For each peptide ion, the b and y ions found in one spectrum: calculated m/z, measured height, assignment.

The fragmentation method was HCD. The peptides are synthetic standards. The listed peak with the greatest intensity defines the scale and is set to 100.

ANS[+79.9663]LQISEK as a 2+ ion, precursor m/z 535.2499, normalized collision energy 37
147.113|41 = y1+
186.087|27 = b2+
276.155|19 = y2+
302.669|2 = y5++
353.086|7 = b3+
363.187|100 = y3+
466.170|2 = b4+
476.271|68 = y4+
594.228|2 = b5+
604.330|51 = y5+
717.414|23 = y6+
884.412|7 = y7+

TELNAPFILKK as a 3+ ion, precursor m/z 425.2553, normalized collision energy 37
147.113|60 = y1+
231.098|100 = b2+
275.208|74 = y2+
344.182|11 = b3+
373.252|28 = y6++
388.292|51 = y3+
458.225|17 = b4+
501.376|43 = y4+
529.262|24 = b5+
648.444|42 = y5+
745.497|65 = y6+
816.534|21 = y7+
930.577|9 = y8+

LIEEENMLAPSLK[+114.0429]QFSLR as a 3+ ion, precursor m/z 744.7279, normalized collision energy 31
175.119|7 = y1+
227.175|38 = b2+
288.203|3 = y2+
356.218|7 = b3+
375.235|9 = y3+
446.754|4 = y6++
485.261|3 = b4+
503.296|4 = y7++
522.303|11 = y4+
546.812|2 = y8++
595.338|92 = y9++
614.303|2 = b5+
630.857|26 = y10++
650.362|18 = y5+
687.399|6 = y11++
728.346|5 = b6+
752.919|4 = y12++
809.940|3 = y13++
859.387|10 = b7+
874.462|4 = y14++
892.500|15 = y6+
938.983|4 = y15++
972.471|1 = b8+
1003.504|13 = y16++
1005.584|7 = y7+
1043.508|2 = b9+
1060.046|1 = y17++
1092.616|8 = y8+
1189.669|100 = y9+
1260.706|34 = y10+
1373.790|10 = y11+
1504.830|2 = y12+

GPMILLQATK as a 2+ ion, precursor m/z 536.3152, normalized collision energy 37
147.113|15 = y1+
155.081|100 = b2+
248.160|22 = y2+
286.122|39 = b3+
319.198|33 = y3+
399.206|9 = b4+
447.256|22 = y4+
512.290|3 = b5+
560.340|41 = y5+
673.424|54 = y6+
786.508|34 = y7+
917.549|20 = y8+

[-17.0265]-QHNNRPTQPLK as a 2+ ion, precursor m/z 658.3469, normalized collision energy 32
147.113|31 = y1+
249.098|14 = b2+
260.197|9 = y2+
357.250|76 = y3+
363.141|7 = b3+
477.184|2 = b4+
480.226|100 = b8++
528.752|15 = b9++
534.301|4 = y9++
585.294|10 = b10++
633.285|17 = b5+
683.409|9 = y6+
730.338|2 = b6+
831.386|11 = b7+
839.510|3 = y7+
953.553|3 = y8+
959.444|97 = b8+
1067.596|5 = y9+
1169.581|17 = b10+

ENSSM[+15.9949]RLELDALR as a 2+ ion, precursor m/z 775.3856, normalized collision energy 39
175.119|89 = y1+
244.093|14 = b2+
288.203|3 = y2+
359.240|100 = y3+
474.267|5 = y4+
493.293|10 = y8++
587.351|21 = y5+
716.394|21 = y6+
829.478|25 = y7+

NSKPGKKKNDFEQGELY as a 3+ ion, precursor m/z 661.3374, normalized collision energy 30
182.081|96 = y1+
202.082|8 = b2+
214.119|1 = b4++
295.165|46 = y2+
330.177|7 = b3+
434.772|2 = b8++
491.793|2 = b9++
549.307|3 = b10++
612.346|4 = b6+
622.841|3 = b11++
687.362|10 = b12++
751.392|13 = b13++
778.391|2 = y13++
779.902|14 = b14++
826.918|10 = y14++
844.424|100 = b15++
900.966|43 = b16++

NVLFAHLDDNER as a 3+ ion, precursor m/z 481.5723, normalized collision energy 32
175.119|12 = y1+
214.119|22 = b2+
304.162|3 = y2+
327.203|3 = b3+
381.175|1 = y6++
418.204|23 = y3+
449.704|100 = y7++
485.223|50 = y8++
533.231|21 = y4+
558.757|51 = y9++
615.299|49 = y10++
648.258|57 = y5+
664.833|2 = y11++
761.342|73 = y6+
898.401|22 = y7+
969.438|20 = y8+
1116.507|3 = y9+

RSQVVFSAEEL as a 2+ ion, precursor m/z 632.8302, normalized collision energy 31
132.102|28 = y1+
244.140|6 = b2+
261.145|16 = y2+
285.672|9 = b5++
359.206|6 = b6++
390.187|5 = y3+
402.722|9 = b7++
438.240|3 = b8++
461.224|2 = y4+
471.267|21 = b4+
502.762|5 = b9++
548.256|3 = y5+
570.336|67 = b5+
695.325|3 = y6+
717.404|52 = b6+
804.436|37 = b7+
875.473|66 = b8+
1004.516|100 = b9+
1133.559|30 = b10+

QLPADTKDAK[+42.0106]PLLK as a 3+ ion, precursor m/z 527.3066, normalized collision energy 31
147.113|8 = y1+
242.150|9 = b2+
260.197|5 = y2+
435.222|3 = b8++
470.334|17 = y4+
477.803|5 = y8++
528.327|21 = y9++
585.840|13 = y10++
621.359|19 = y11++
640.439|4 = y5+
669.885|100 = y12++
711.476|9 = y6+
726.427|2 = y13++
826.503|23 = y7+
869.436|8 = b8+
954.598|4 = y8+
1055.646|4 = y9+
1170.673|3 = y10+

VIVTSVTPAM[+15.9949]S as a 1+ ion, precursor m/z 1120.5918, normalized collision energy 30
213.160|13 = b2+
253.085|20 = y2+
312.228|11 = b3+
324.122|10 = y3+
413.276|10 = b4+
421.175|100 = y4+
500.308|9 = b5+
522.223|43 = y5+
599.376|4 = b6+
621.291|1 = y6+
700.424|7 = b7+
708.323|1 = y7+
809.371|1 = y8+
1015.549|6 = b10+

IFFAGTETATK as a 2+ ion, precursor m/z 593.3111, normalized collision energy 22
147.113|1 = y1+
248.160|2 = y2+
261.160|70 = b2+
319.198|1 = y3+
408.228|20 = b3+
420.245|2 = y4+
463.235|21 = y9++
479.265|10 = b4+
536.287|1 = b5+
536.769|8 = y10++
549.288|3 = y5+
650.336|5 = y6+
707.357|39 = y7+
778.394|35 = y8+
925.463|100 = y9+
1072.531|10 = y10+